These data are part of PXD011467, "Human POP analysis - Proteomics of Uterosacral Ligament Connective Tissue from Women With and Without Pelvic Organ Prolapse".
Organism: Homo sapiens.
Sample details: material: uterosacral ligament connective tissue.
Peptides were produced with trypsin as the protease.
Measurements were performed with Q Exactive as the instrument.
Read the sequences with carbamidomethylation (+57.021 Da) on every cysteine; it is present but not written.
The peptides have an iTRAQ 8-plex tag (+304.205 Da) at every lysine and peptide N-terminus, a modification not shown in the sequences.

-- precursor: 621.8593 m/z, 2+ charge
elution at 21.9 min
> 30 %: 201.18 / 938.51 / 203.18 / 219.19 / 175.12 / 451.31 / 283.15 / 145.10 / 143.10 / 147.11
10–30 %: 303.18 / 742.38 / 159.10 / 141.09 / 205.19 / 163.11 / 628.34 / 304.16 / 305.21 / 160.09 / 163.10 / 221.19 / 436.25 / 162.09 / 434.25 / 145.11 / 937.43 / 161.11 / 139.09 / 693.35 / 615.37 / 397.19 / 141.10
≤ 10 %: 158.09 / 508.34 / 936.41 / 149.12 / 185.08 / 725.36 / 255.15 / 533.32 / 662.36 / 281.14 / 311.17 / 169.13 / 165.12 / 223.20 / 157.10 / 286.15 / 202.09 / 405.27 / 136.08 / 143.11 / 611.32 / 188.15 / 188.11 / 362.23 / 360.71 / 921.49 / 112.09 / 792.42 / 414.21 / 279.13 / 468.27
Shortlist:
1. PVNPVEQR 0.70
Fragment annotation:
175.12	y1+
303.18	y2+
742.38	y6+
628.34	y5+
305.21	tag ion
615.37	b3+
158.09	y1-NH3+
725.36	y6-NH3+
286.15	y2-NH3+
112.09	imm(R-NH3)
414.21	y3-H2O+